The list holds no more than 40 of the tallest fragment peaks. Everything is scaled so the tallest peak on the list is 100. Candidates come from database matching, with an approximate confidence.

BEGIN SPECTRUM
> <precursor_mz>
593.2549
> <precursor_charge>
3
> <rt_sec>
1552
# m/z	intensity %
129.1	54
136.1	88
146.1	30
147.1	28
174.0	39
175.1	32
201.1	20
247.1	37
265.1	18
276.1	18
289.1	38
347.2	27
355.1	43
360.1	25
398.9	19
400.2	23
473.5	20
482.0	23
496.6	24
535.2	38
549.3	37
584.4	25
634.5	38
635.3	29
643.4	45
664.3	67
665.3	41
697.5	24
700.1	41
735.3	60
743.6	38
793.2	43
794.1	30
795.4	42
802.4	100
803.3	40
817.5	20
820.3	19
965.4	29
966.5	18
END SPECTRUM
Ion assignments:
802.4 b6-H2O
136.1 immonium Y
664.3 y6
129.1 y1-H2O
795.4 y7
803.3 b6-H2O 13C
289.1 b4++
743.6 y12++
549.3 y5
965.4 b7-H2O
347.2 y3
820.3 b6
966.5 b7-H2O 13C
265.1 a2
276.1 y2
Proposed peptide: EYQRQDYMDAMAEK, 0.99
PTMs: none
Calculated mass: 1776.7447 Da
Precursor mass error: -1.0 ppm
Explained intensity: 44%
Backbone bonds with an ion: 8 of 13
Protein's organism: Mus musculus
Precursor neutral mass: 1776.743 Da
Order taken from the database: E1-Y2, Q3-R4, Q5-D6, A10-M11, E13-K14

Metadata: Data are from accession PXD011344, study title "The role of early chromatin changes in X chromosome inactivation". Biological source: Mus musculus. Proteolysis was carried out with trypsin. Run on Orbitrap Fusion, fragmented with HCD. The fragment scans are low resolution (about ±0.5 m/z).